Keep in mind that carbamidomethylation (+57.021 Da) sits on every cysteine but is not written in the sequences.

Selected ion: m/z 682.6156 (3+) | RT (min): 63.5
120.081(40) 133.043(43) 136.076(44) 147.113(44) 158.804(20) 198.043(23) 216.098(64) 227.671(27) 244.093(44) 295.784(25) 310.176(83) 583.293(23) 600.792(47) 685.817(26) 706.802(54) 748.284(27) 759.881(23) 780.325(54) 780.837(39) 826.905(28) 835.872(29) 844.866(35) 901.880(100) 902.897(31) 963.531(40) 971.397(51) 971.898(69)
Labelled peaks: y1 +K 147.113 | y2 +Y 310.176 | y12^2+ 706.802 | y13^2+ +F 780.325 | y15^2+ +DQ 901.880 | b2 +NE 244.093 | a2 216.098 | Imm-F 120.081 | Imm-C(cam) 133.043 | Imm-Y 136.076
Peptide candidates: {"NEDQFGNGPFGLCYDYK, carrying a sodium ion in place of a proton (+21.982 Da) at an undetermined site": "40%"}
Precursor neutral mass: 2044.825 Da

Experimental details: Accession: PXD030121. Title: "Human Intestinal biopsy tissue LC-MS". Organism: Homo sapiens. The digestion used trypsin. Acquisition: HCD on Orbitrap Exploris 480.